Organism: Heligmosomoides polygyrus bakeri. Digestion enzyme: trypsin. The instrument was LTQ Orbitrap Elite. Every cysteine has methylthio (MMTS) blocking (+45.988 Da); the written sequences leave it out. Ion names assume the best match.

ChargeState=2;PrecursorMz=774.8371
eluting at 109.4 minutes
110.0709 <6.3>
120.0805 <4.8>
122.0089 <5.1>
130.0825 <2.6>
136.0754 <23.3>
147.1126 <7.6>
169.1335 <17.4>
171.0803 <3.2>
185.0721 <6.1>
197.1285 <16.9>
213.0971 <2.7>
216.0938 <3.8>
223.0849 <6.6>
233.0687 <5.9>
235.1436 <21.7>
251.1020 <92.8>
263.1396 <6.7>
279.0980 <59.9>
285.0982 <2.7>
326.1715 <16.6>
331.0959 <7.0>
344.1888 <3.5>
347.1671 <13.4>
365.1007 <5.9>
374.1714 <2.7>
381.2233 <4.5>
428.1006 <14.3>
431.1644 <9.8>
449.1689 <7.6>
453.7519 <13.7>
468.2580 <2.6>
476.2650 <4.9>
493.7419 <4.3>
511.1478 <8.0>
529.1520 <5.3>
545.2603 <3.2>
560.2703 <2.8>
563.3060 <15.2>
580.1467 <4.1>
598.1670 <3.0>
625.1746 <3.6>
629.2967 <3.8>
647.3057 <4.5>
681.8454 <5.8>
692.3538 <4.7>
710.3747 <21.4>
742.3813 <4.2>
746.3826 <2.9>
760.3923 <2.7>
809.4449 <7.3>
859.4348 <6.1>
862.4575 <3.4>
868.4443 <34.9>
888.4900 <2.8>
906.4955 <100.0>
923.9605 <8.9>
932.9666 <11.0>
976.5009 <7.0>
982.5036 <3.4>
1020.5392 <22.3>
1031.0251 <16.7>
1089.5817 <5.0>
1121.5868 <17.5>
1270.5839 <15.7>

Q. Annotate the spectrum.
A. y1 +K at 147.1126, y5 at 563.3060, y6 +F at 710.3747, y7 +V at 809.4449, y8 +P at 906.4955, y8^2 at 453.7519, y9 +N at 1020.5392, y10 +T at 1121.5868, y11 +C at 1270.5839, b2 +DY at 279.0980, b3 +C at 428.1006, y8-H2O at 888.4900, b5-H2O at 625.1746, a2 at 251.1020, PV-CO internal at 169.1335, PV internal at 197.1285, PVFSE internal at 560.2703, PVFSES internal at 647.3057, immonium F at 120.0805, immonium Y at 136.0754

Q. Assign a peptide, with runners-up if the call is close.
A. DYCTNPVFSESLK
P(correct): 99%

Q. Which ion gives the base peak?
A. For m/z 906.4955, the assignment is y8: the last 8 residues (PVFSESLK), charge 1+.

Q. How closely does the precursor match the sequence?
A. The mass error is -2.6 ppm, as the calculated m/z is 774.8391.

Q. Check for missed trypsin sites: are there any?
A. There are none.